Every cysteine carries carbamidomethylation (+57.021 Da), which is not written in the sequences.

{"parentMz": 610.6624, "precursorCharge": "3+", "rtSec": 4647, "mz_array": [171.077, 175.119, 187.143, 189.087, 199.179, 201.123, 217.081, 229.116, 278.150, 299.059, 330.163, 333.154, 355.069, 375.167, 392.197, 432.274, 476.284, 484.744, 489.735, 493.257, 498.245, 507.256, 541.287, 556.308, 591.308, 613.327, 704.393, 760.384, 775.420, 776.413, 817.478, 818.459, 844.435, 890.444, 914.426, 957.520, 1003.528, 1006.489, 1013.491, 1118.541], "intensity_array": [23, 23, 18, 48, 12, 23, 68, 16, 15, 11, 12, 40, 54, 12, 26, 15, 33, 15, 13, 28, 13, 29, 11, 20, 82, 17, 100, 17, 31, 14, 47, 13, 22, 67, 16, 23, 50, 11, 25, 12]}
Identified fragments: y(1) = 175.119, internal-LDT = 330.163, y(4) = 476.284, b(8)^2+ = 507.256, y(5) = 591.308, y(6) = 704.393, b(13)-NH3^2+ = 776.413, y(7) = 817.478
Peptide candidates: {"EKIHEYNVLLDTLSR": "highly likely"}
Theoretical neutral mass: 1828.9683 Da | Precursor error: -1.6 ppm | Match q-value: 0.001 | Residues whose order the peaks leave open: E1-V8, T12-S14

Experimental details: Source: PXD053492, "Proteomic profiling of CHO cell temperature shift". The analysed material came from Cricetulus griseus. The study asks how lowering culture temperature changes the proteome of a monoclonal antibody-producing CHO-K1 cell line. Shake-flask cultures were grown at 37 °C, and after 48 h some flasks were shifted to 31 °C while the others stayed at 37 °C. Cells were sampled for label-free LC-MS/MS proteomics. The sample: strain: CHO-K1 (monoclonal antibody producing); material: cells; medium: SFM-II; treatment: 37 °C (no shift). The peptides come from proteins digested with trypsin. Measured on Orbitrap Eclipse (HCD).